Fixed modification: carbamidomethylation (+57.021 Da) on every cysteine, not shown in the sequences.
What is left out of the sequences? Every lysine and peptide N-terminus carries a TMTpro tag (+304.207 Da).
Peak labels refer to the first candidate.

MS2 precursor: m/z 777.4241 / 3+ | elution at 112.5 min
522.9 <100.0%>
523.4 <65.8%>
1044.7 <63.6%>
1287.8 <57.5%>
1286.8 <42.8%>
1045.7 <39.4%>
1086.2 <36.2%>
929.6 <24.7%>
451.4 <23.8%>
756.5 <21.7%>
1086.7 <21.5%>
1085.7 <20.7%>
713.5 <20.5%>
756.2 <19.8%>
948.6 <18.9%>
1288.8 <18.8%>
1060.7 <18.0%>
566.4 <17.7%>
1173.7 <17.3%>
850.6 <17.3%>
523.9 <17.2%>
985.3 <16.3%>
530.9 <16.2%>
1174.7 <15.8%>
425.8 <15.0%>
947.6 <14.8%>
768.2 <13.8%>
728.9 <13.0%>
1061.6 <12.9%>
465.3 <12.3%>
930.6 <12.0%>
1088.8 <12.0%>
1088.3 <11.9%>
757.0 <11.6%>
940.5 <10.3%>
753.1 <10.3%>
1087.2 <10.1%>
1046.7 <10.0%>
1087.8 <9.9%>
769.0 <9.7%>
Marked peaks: 451.4 = y1 +K, 566.4 = y2 +D, 713.5 = y3 +F, 850.6 = y4 +H, 425.8 = y4++, 947.6 = y5 +P, 1044.7 = y6 +P, 522.9 = y6++, 929.6 = b4, 1060.7 = b5 +M, 530.9 = b5++, 1173.7 = b6 +I, 1286.8 = b7 +L, 756.5 = y10-H2O++, 940.5 = b12++ or y12++, 1045.7 = y6 13C, 1061.6 = b5 13C, 1174.7 = b6 13C
Call: FWYQMILPPHFDK (prob. 0.99)
Cleavages seen: 9 of 12 | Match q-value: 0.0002 | From protein: Dipeptidyl peptidase 4 (DPP4, P27487) | Residues: 524-536 | Observed mass: 2329.250 Da | Residues whose order the peaks leave open: F1-Q4

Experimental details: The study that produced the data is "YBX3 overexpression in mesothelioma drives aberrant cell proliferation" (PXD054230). The sample was prepared from Homo sapiens. Recorded for this sample: material: cultured cells; extract: OOPS interface (RNA-bound proteins); mixed conditions: mesothelioma patient-derived cell lines 7T, 8T, 13T and healthy primary control cells. Proteins were subjected to digestion with trypsin. Fragmentation was carried out by CID, with Orbitrap Fusion Lumos as the instrument. Fragments were measured at unit resolution, so match them within 0.5 m/z.